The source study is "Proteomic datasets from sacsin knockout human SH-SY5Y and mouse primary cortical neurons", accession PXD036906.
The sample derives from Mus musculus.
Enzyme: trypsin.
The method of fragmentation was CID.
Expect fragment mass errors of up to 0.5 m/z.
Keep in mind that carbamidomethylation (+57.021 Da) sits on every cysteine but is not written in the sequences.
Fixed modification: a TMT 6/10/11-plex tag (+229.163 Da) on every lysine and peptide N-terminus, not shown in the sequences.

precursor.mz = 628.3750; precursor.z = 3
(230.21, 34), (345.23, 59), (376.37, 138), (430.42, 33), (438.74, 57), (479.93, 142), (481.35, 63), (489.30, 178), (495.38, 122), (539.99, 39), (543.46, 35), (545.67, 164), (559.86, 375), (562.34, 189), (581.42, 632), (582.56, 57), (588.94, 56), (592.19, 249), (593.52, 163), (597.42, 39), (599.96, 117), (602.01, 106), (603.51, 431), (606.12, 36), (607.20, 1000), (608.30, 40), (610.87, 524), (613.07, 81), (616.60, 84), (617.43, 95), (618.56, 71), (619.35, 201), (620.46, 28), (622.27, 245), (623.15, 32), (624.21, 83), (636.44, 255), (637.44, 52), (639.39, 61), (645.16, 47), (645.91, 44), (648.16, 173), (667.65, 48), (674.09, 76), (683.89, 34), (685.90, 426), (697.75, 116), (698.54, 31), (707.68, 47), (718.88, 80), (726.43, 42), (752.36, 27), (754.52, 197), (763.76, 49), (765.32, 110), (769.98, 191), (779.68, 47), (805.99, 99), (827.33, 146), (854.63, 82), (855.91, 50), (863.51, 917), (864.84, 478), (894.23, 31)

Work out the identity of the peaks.
376.37 is y1 | 489.30 is y2 | 636.44 is y3 | 765.32 is y4 | 726.43 is y8²⁺ | 769.98 is y9²⁺ | 345.23 is b1 | 559.86 is b6²⁺ | 624.21 is b7²⁺ | 697.75 is b8²⁺ | 754.52 is b9²⁺ | 619.35 is y3-NH3 | 495.38 is b5²⁺ or y6-H2O²⁺ | 620.46 is y3-NH3 M+1 | 637.44 is y3 M+1

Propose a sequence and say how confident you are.
DSSKLEEFIK
Estimated confidence: 99%

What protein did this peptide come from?
Vacuolar protein sorting-associated protein 11 homolog (Vps11, Q91W86), residues 466 to 475.